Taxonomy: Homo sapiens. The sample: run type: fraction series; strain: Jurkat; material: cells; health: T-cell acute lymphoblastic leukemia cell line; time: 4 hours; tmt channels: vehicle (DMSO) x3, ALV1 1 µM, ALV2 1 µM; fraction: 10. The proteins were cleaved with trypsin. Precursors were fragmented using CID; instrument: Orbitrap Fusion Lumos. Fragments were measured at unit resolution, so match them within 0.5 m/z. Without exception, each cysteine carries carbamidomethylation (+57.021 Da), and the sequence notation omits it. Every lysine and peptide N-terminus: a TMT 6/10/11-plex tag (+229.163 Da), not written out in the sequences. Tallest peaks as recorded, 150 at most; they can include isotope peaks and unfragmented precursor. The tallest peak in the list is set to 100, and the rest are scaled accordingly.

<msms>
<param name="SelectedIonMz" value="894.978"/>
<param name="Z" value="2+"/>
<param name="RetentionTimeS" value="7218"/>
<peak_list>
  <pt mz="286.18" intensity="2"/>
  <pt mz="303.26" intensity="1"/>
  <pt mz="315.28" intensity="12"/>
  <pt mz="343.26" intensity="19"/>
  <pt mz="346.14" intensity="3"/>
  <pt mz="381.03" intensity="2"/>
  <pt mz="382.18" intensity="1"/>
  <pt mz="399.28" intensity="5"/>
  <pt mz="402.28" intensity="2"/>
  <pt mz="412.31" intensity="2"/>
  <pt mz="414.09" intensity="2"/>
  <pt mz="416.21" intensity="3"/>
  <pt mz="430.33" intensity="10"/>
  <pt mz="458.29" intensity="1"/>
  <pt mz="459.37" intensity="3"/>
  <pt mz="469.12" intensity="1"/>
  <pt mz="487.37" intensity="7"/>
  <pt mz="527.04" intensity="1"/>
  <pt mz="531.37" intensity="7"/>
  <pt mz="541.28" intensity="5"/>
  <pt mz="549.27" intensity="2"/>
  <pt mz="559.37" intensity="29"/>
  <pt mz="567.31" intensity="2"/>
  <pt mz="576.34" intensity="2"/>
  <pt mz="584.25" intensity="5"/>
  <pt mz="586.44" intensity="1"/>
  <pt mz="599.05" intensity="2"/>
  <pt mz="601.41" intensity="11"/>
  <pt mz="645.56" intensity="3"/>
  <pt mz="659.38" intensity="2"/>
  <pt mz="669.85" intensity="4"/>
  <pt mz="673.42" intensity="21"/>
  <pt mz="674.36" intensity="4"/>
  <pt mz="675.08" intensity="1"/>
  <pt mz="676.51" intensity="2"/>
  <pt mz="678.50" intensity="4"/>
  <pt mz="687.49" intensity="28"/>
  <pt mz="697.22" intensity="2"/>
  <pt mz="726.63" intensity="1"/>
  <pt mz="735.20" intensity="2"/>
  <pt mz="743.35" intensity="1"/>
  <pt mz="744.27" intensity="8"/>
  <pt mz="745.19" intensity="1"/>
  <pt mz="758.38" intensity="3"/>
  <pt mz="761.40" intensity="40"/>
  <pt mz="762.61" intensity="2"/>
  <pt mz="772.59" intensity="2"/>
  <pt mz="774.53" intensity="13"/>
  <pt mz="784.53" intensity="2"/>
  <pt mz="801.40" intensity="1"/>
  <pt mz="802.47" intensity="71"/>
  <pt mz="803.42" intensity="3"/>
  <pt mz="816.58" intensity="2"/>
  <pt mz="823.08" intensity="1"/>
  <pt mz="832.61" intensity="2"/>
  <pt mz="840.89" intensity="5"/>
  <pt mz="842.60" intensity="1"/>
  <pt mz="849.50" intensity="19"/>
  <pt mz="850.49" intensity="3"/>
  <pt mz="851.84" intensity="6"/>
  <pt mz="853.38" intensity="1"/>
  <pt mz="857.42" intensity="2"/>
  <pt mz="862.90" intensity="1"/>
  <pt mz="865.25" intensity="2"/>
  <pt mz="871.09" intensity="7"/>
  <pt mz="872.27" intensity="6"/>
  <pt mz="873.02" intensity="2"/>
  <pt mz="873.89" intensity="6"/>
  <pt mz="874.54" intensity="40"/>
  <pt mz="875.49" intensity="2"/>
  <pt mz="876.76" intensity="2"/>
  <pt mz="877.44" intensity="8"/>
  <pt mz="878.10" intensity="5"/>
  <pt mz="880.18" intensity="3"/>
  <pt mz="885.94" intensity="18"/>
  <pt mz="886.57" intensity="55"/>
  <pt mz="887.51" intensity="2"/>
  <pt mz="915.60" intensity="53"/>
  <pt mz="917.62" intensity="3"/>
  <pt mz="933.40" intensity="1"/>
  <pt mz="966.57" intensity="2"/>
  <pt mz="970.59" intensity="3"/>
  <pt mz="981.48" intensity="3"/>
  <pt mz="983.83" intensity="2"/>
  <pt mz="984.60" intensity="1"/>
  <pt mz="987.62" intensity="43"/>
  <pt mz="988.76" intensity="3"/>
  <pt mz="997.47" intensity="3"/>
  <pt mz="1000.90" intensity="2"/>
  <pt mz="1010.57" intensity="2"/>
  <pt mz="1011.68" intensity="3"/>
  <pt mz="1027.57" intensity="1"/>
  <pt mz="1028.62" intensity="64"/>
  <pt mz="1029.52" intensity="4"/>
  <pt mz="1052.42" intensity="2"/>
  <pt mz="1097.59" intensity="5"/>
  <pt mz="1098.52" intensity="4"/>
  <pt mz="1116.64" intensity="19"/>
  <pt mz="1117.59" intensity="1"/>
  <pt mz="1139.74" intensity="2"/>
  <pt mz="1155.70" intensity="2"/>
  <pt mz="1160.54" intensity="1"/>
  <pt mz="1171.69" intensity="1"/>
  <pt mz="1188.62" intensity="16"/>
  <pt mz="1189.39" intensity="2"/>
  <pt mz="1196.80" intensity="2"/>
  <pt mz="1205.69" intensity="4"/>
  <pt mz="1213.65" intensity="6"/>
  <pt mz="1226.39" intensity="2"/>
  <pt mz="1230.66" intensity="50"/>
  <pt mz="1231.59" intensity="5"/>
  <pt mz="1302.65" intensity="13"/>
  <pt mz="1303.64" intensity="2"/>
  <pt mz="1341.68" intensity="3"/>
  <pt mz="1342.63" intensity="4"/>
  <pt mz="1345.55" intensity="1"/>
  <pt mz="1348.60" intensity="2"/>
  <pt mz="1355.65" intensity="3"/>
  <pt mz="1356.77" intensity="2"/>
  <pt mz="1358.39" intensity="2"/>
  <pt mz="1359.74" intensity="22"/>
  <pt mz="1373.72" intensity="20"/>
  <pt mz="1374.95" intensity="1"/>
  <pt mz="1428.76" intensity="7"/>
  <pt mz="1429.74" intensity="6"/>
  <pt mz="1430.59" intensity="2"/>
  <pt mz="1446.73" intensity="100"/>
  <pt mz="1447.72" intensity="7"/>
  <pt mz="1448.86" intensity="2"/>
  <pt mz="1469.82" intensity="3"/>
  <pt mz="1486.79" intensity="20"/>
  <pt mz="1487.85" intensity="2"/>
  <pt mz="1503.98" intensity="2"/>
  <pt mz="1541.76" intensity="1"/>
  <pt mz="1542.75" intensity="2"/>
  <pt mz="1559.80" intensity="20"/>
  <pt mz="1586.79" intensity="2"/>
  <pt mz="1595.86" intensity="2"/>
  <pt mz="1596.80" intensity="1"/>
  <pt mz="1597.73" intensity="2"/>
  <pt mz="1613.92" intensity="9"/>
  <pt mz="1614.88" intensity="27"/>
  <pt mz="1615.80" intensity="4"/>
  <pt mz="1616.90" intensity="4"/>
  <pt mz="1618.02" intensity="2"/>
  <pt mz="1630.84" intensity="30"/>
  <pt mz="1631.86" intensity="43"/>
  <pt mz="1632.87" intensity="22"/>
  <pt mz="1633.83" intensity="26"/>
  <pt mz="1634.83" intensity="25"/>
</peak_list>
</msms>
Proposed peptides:
#1 LSENEIICNALQR: near certain, 99%
Formula: C72[13C]4H130N21[15N]O25S
Backbone bonds with an ion: 12 of 12
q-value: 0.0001
Protein: Calcium-binding and coiled-coil domain-containing protein 2 (CALCOCO2, Q13137)
Protein positions: 314-326
Species: Homo sapiens
Measured neutral mass: 1787.941 Da
Assignments: 416.21 y3+, 487.37 y4+, 601.41 y5+, 761.40 y6+, 874.54 y7+, 987.62 y8+, 1116.64 y9+, 1230.66 y10+, 1359.74 y11+, 1446.73 y12+, 343.26 b1+, 430.33 b2+, 559.37 b3+, 673.42 b4+, 802.47 b5+, 915.60 b6+, 1028.62 b7+, 1188.62 b8+, 1302.65 b9+, 1373.72 b10+, 1486.79 b11+, 1614.88 b12+, 286.18 y2-NH3+, 399.28 y3-NH3+, 857.42 y7-NH3+, 970.59 y8-NH3+, 1213.65 y10-NH3+, 1341.68 y11-H2O+, 1342.63 y11-NH3+, 1428.76 y12-H2O+, 412.31 b2-H2O+, 541.28 b3-H2O+, 1011.68 b7-NH3+, 1355.65 b10-H2O+, 1469.82 b11-NH3+, 315.28 a1+, 402.28 a2+, 531.37 a3+, 774.53 a5+, 885.94 p-H2O++, 674.36 b4+ isotope, 803.42 b5+ isotope, 875.49 y7+ isotope, 988.76 y8+ isotope, 1029.52 b7+ isotope, 1117.59 y9+ isotope, 1231.59 y10+ isotope, 1303.64 b9+ isotope, 1447.72 y12+ isotope, 1487.85 b11+ isotope, 1615.80 b12+ isotope